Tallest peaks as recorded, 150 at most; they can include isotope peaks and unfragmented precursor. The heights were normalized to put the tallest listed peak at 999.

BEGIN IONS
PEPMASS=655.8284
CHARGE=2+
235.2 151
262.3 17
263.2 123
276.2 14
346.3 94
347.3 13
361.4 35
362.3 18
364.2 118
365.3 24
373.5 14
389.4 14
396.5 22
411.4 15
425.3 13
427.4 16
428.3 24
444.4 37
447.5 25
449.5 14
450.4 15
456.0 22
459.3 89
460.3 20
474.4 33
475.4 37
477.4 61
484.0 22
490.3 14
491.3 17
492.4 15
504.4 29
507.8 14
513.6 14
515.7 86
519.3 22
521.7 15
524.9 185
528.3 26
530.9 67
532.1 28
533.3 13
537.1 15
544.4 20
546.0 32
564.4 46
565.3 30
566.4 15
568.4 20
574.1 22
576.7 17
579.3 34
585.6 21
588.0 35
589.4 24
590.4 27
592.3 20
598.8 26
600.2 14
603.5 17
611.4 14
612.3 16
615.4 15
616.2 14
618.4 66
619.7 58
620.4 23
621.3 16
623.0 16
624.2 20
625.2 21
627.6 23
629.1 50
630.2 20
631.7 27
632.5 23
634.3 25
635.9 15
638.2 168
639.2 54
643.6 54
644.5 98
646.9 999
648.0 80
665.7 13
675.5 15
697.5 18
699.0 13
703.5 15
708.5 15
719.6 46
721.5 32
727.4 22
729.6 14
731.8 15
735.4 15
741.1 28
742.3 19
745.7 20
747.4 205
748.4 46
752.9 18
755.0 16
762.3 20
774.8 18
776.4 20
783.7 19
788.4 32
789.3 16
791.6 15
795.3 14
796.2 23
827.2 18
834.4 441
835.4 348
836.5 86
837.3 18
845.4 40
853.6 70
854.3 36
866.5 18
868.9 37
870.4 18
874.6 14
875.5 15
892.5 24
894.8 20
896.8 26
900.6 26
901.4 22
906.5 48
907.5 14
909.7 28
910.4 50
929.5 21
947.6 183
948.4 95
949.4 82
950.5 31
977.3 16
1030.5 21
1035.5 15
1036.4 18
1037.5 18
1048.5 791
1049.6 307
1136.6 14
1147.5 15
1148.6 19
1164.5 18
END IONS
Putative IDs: {"YVTLSENDIEK": 0.99}
Bonds covered: 6 of 10 | Residues the ladder does not order: Y1-V2, D8-K11
Fragment ions: 235.2 [a2]; 263.2 [b2]; 346.3 [b3-H2O]; 364.2 [b3]; 365.3 [b3+i]; 459.3 [b4-H2O]; 477.4 [b4]; 504.4 [y4]; 515.7 [y9-H2O^2]; 524.9 [y9^2]; 564.4 [b5]; 618.4 [y5]; 646.9 [prec-H2O^2]; 747.4 [y6]; 748.4 [y6+i]; 834.4 [y7]; 929.5 [y8-H2O]; 947.6 [y8]; 948.4 [y8+i]; 1030.5 [y9-H2O]; 1048.5 [y9]; 1049.6 [y9+i]

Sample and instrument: The study covers Bathymodiolus thermophilus and Bathymodiolus azoricus. Experimental condition: material: gill tissue. Proteins were digested with trypsin. Fragment masses are of low resolution, good to about 0.5 m/z.